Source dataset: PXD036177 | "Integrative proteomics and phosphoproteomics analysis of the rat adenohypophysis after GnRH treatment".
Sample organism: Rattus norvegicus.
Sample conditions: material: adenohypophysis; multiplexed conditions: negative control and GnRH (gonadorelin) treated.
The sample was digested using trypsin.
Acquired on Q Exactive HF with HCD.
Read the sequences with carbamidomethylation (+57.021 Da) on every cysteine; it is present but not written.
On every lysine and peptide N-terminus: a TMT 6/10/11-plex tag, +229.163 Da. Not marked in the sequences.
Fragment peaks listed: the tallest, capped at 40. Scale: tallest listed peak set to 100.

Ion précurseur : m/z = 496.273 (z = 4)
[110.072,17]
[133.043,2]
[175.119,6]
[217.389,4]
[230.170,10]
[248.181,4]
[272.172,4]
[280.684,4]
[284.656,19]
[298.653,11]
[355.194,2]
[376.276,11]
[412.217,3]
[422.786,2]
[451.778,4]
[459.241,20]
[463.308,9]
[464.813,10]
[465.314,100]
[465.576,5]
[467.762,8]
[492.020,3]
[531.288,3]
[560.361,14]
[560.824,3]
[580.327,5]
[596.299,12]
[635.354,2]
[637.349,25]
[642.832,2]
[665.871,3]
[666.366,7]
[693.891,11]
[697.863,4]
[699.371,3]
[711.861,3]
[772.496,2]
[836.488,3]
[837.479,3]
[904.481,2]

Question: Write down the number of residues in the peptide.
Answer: Residues: 13.

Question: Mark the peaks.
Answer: {"110.07": "imm. H", "133.04": "imm. C(cam)", "230.17": "intact tag", "272.17": "y3-NH3++", "280.68": "y3++", "298.65": "b3++", "355.19": "b4++", "376.28": "y1", "412.22": "b5++", "459.24": "b2", "463.31": "y2", "492.02": "precursor-NH3++++", "531.29": "b7-NH3++", "560.36": "y3", "580.33": "y8++", "596.30": "b3", "637.35": "y9++", "693.89": "y10++", "711.86": "b10++", "904.48": "y6"}

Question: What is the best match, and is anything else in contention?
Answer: NDHLNVRPSCPSK
P(correct): 99%

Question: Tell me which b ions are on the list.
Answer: b2, b3, b4, b5 and b10.

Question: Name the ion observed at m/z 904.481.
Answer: The annotation at m/z 904.481 is y6, which stands for the last 6 residues (PSCPSK), charge 1+.

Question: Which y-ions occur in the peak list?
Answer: y1, y2, y3, y6, y8, y9 and y10.

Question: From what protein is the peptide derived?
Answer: A-kinase anchor protein SPHKAP (Sphkap, P0C6C0), residues 1152 to 1164.